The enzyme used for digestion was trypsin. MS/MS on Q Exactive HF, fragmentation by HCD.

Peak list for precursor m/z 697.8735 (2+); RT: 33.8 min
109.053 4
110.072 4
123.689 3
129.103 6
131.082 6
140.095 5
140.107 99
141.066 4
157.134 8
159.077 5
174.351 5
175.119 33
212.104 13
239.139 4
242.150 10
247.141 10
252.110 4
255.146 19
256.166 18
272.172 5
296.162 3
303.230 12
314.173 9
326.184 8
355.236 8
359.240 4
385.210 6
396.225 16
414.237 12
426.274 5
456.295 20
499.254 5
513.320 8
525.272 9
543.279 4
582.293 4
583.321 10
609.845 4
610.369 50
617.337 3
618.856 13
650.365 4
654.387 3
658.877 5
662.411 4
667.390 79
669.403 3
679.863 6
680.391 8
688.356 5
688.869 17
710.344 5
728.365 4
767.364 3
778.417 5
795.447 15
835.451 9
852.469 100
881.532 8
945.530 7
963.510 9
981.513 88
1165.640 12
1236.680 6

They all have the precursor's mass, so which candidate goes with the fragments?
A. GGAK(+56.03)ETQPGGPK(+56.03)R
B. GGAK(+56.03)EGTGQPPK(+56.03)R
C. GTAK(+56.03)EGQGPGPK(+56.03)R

Choice C (GTAK(+56.03)EGQGPGPK(+56.03)R). In terms of matched b and y ions, the counts are 8 for A, 4 for B and 16 for C.

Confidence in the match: highly likely
Peaks accounted for: a2 (131.08) | b2-H2O (141.07) | b2 (159.08) | y1 (175.12) | b3-H2O (212.10) | AK(+56.03) internal (256.17) | K(+56.03)E-H2O internal (296.16) | K(+56.03)E internal (314.17) | y2 (359.24) | AK(+56.03)E internal (385.21) | b4-H2O (396.23) | b4 (414.24) | y3 (456.30) | K(+56.03)EGQ internal (499.25) | y4 (513.32) | b5-H2O (525.27) | b5 (543.28) | b6-H2O (582.29) | y10 2+ (583.32) | y5 (610.37) | y6-NH3 (650.37) | y6 (667.39) | prec-H2O 2+ (688.87) | b7-H2O (710.34) | b7 (728.37) | b8-H2O (767.36) | y7-NH3 (778.42) | y7 (795.45) | y8-NH3 (835.45) | y8 (852.47) | y9-H2O (963.51) | y9 (981.51) | y10 (1165.64) | y11 (1236.68)